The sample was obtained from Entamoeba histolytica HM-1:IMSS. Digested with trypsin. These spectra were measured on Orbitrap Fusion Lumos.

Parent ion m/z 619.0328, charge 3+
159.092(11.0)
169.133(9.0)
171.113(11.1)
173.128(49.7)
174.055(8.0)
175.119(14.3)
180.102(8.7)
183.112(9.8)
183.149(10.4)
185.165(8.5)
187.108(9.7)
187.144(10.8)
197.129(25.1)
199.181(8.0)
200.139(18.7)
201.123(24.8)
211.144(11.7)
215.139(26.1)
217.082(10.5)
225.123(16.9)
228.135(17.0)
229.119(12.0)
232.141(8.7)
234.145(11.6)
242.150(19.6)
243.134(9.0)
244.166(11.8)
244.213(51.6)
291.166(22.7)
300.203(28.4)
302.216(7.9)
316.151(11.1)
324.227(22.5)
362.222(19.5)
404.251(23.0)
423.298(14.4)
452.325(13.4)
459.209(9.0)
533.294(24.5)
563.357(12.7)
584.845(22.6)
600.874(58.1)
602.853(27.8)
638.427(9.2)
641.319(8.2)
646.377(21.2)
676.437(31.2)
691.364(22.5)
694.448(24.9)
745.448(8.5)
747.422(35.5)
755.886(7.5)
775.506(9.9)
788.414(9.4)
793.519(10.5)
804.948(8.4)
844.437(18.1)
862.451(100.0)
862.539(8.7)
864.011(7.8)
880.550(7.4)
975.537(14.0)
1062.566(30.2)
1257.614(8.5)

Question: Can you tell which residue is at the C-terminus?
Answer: K = lysine.

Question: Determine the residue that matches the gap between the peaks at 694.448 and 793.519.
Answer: gap=99.071; residue=valine (V); residue mass=99.068

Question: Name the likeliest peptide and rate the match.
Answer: EIKPLLVSIDTIELGSK
ID confidence: 0.99
Could also be: nothing close

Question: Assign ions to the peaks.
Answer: 862.451: y8 | 747.422: y7 | 676.437: b6-H2O | 1062.566: y10 | 215.139: a2 | 694.448: b6 | 533.294: y5 | 404.251: y4 | 291.166: y3 | 324.227: int(PLL) | 646.377: y6 | 844.437: y8-H2O | 225.123: b2-H2O | 423.298: int(PLLV) | 975.537: y9 | 452.325: int(IKPL) | 563.357: b5-H2O | 234.145: y2 | 316.151: int(SID) | 793.519: b7 | 775.506: b7-H2O | 243.134: b2 | 459.209: int(DTIE) | 862.539: b8-H2O | 880.550: b8

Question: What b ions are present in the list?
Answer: b2, b6, b7 and b8.